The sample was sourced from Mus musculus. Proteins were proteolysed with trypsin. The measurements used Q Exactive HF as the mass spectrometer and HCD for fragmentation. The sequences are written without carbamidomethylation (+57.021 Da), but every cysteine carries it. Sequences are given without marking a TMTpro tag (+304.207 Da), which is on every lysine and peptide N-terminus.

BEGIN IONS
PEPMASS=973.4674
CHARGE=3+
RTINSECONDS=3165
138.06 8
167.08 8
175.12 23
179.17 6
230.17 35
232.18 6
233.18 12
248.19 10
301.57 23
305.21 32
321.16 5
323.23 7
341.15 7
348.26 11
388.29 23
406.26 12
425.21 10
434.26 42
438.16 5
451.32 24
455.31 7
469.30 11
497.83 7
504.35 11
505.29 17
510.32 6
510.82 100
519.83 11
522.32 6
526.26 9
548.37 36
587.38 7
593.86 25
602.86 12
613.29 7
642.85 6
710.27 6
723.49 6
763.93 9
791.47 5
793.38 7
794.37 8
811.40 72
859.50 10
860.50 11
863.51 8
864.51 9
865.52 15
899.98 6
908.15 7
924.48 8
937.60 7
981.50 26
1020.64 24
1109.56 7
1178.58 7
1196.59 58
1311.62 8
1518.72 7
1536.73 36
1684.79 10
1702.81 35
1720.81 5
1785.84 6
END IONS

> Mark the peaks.
175.12 y1; 305.21 whole tag; 321.16 y2-NH3; 341.15 int. PQD; 406.26 a1; 425.21 y3; 434.26 b1; 469.30 b3(2+); 504.35 int. AK; 505.29 b2; 510.82 b4-H3PO4(2+); 526.26 y4; 613.29 y5; 642.85 b6-H3PO4(2+); 793.38 y7-H2O; 794.37 y7-NH3; 811.40 y7; 924.48 y8; 937.60 b3; 981.50 y9; 1020.64 b4-H3PO4; 1109.56 y10; 1178.58 y11-H2O; 1196.59 y11; 1311.62 y12; 1518.72 y14-H2O; 1536.73 y14; 1702.81 y16-H3PO4

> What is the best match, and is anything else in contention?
{"EAKT[Phospho]PS[Phospho]PQDSQGLPTSTSYR": "99%"}

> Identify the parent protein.
Protein Shroom1 (Shroom1, Q5SX79), residues 380 to 399.

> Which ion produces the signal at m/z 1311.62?
The signal at m/z 1311.62 is annotated y12: the last 12 residues (DSQGLPTSTSYR), charge 1+.

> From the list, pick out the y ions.
y1, y3, y4, y5, y7, y8, y9, y10, y11, y12 and y14.

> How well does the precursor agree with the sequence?
The error is +1.6 ppm, given a calculated m/z of 973.4658.